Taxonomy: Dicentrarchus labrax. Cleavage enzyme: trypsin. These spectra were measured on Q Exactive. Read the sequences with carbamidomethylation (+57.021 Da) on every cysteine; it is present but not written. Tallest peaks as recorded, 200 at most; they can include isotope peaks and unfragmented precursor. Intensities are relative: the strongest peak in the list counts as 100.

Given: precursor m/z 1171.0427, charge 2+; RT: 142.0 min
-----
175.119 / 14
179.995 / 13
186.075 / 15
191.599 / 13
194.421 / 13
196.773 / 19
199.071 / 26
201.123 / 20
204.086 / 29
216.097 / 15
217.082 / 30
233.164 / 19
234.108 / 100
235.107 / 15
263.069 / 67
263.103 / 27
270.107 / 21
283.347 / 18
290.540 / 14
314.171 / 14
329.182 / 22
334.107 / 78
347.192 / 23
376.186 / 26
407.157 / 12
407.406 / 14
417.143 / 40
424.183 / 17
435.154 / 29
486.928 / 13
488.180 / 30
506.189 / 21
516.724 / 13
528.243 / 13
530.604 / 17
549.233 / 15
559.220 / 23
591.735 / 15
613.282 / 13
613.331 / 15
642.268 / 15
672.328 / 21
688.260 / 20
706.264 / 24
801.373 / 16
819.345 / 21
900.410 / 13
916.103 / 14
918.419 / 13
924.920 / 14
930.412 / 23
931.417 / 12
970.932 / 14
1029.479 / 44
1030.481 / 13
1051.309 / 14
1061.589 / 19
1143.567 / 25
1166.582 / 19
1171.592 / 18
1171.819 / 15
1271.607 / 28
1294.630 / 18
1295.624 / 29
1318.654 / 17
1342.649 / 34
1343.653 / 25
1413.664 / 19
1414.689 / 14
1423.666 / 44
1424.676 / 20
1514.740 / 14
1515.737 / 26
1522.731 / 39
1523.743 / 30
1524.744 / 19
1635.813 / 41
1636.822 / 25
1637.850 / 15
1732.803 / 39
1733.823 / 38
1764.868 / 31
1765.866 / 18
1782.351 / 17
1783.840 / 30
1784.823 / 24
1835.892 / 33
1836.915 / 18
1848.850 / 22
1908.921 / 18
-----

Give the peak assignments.
  234.108 y2
  347.192 y3
  1294.630 y11
  1423.666 y12
  1522.731 y13
  1635.813 y14
  1764.868 y15
  1835.892 y16
  263.069 b2
  334.107 b3
  435.154 b4
  506.189 b5
  706.264 b7
  819.345 b8
  918.419 b9
  1732.803 b16
  216.097 y2-H2O
  217.082 y2-NH3
  329.182 y3-H2O
  199.071 b2-CH4SO
  270.107 b3-CH4SO
  417.143 b4-H2O
  488.180 b5-H2O
  559.220 b6-H2O
  642.268 b7-CH4SO
  688.260 b7-H2O
  900.410 b9-H2O
  1783.840 b17-CH4SO
  407.157 a4
  201.123 int(LS)
  235.107 int(DF-CO)
  263.103 int(DF)
  314.171 int(AEL)
  376.186 int(LDF)
  1424.676 y12 13C
  1523.743 y13 13C
  1524.744 y13 13C2
  1636.822 y14 13C
  1765.866 y15 13C

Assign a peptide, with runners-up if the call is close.
M[Oxidation]DATAAELVEERDTALDFLSQ
Assignment confidence: confident, 99%

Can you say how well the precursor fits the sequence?
Error -3.5 ppm vs. calculated m/z 1171.0468.